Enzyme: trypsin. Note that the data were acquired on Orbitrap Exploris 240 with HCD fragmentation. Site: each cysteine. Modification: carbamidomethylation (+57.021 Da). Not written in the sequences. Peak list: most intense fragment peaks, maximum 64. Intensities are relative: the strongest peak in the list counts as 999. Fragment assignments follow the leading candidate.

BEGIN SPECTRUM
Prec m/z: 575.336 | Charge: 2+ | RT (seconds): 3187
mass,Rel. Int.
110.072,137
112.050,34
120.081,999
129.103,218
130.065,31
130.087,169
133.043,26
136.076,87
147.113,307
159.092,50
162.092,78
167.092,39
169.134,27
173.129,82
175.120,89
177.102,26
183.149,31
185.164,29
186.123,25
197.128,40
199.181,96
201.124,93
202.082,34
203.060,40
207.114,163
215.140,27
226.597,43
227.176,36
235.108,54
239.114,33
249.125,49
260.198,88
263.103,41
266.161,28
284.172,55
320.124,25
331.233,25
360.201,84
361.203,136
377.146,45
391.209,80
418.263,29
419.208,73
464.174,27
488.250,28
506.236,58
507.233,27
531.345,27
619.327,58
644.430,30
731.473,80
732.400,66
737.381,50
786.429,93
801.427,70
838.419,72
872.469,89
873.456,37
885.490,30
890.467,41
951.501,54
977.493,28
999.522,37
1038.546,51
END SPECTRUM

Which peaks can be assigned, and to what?
147.113: y1 +K, 260.198: y2 +L, 331.233: y3 +A, 418.263: y4 +S, 531.345: y5 +L, 644.430: y6 +L, 731.473: y7 +S, 419.208: b4, 506.236: b5 +S, 619.327: b6 +L, 732.400: b7 +L, 890.467: b9 +SA, 129.103: y1-H2O, 130.087: y1-NH3, 207.114: b2-H2O, 801.427: b8-H2O, 872.469: b9-H2O, 873.456: b9-NH3, 197.128: a2, 391.209: a4, 110.072: imm. H

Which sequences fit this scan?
{"[-17.0265]-QLGHSLLSALK": "confident"}

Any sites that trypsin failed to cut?
No.

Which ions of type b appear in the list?
b4, b5, b6, b7 and b9.

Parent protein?
Outer membrane OMP85 family protein (F9F8.12, Q9SRL6), residues 281 to 291 (shared; other genes: 3).

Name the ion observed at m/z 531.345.
m/z 531.345 corresponds to y5, i.e. the last 5 residues (LSALK), charge 1+.